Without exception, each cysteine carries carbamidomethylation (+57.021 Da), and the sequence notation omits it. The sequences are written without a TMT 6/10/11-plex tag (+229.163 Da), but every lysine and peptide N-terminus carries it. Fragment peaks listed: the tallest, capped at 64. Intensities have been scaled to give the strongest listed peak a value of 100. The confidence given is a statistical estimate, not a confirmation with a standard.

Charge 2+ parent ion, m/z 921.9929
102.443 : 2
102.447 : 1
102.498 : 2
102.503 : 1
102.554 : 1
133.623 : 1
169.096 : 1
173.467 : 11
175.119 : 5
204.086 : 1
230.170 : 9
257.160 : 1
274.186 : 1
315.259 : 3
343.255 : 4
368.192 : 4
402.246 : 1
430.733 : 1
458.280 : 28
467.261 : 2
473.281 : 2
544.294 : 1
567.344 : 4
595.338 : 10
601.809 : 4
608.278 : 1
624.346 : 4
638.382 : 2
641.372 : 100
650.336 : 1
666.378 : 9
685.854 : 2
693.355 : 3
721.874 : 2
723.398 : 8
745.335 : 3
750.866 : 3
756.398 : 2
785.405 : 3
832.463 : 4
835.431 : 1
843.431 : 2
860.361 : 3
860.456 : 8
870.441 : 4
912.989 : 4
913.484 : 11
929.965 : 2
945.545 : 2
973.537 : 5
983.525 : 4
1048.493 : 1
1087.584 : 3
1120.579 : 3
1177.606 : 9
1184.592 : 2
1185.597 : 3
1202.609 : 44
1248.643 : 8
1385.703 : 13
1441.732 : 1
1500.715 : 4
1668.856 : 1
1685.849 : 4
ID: IDHAGHINDPAAQVR
Conf.: confident, 99%
Precursor mass error: +0.7 ppm
Bond coverage: 14 of 14
Protein match: Alkaline phosphatase (CTHT_0027060, G0S6W0)
Protein positions: 903-917
Organism: Chaetomium thermophilum
Measured neutral mass: 1841.971 Da
Order taken from the database: none
Peak labels:
175.119 y1 +R
274.186 y2 +V
402.246 y3 +Q
473.281 y4 +A
641.372 y6 +PA
756.398 y7 +D
870.441 y8 +N
983.525 y9 +I
1120.579 y10 +H
1177.606 y11 +G
1248.643 y12 +A
1385.703 y13 +H
693.355 y13^2
1500.715 y14 +D
750.866 y14^2
343.255 b1 +I
458.280 b2 +D
595.338 b3 +H
666.378 b4 +A
723.398 b5 +G
860.456 b6 +H
973.537 b7 +I
1087.584 b8 +N
544.294 b8^2
1202.609 b9 +D
601.809 b9^2
650.336 b10^2 +P
685.854 b11^2 +A
1441.732 b12 +A
785.405 b13^2 +Q
1668.856 b14 +V
257.160 y2-NH3
624.346 y6-NH3
1184.592 b9-H2O
315.259 a1
567.344 a3
638.382 a4
832.463 a6
945.545 a7
912.989 precursor-H2O^2
913.484 precursor-NH3^2
169.096 internal PA
368.192 internal PAAQ
467.261 internal PAAQV
230.170 cleaved tag
1185.597 b9-H2O iso1

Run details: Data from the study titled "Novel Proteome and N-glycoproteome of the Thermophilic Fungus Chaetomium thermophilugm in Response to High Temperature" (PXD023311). Material from Thermochaetoides thermophila was analysed. Conditions of this sample: strain: CGMCC 3.17990; material: mycelium; medium: CCM medium; time: 3 days growth; temperature: 30, 50 and 55 °C mixed in one TMT set; fraction: 13. Enzyme used for proteolysis: trypsin. MS instrument: Q Exactive Plus | fragmentation: HCD.